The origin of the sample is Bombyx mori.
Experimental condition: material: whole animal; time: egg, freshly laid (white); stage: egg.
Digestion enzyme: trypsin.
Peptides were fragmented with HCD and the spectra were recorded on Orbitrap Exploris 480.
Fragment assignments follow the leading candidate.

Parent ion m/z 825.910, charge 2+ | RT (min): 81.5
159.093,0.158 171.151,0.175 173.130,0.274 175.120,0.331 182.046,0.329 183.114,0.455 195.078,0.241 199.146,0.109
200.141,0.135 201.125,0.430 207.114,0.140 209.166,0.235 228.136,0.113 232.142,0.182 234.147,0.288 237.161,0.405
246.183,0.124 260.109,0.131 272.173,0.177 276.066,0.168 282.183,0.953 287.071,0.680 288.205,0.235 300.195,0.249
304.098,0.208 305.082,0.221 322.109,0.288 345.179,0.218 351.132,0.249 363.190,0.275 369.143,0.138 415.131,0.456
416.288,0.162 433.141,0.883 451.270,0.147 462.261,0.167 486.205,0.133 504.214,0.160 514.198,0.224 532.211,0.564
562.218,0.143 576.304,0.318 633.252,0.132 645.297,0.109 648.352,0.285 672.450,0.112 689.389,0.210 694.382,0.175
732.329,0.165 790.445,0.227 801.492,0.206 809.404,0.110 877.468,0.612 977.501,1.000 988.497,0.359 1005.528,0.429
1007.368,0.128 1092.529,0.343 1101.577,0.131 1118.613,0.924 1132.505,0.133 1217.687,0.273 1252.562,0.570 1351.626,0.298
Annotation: y2 +VK = 246.183 | y4 +AV = 416.288 | y6 +YD = 694.382 | y7 +D = 809.404 | y9 +PA = 977.501 | y10 +D = 1092.529 | y11 +C[Carbamidomethyl] = 1252.562 | y12 +V = 1351.626 | b2 +VT = 201.125 | b3 +V = 300.195 | b2-H2O = 183.114 | b3-H2O = 282.183 | a2 = 173.130 | int PADYD = 562.218 | int PADYDA = 633.252
Assignment: VTVVC[Carbamidomethyl]DPADYDAVVK, 99%
Mods: carbamidomethylation on C5
Monoisotopic mass: 1649.7971 Da
Intensity explained: 29%
Protein: Bifunctional purine biosynthesis protein ATIC (A0A8R2HNV9)
Location: 143-157
Measured neutral mass: 1649.805 Da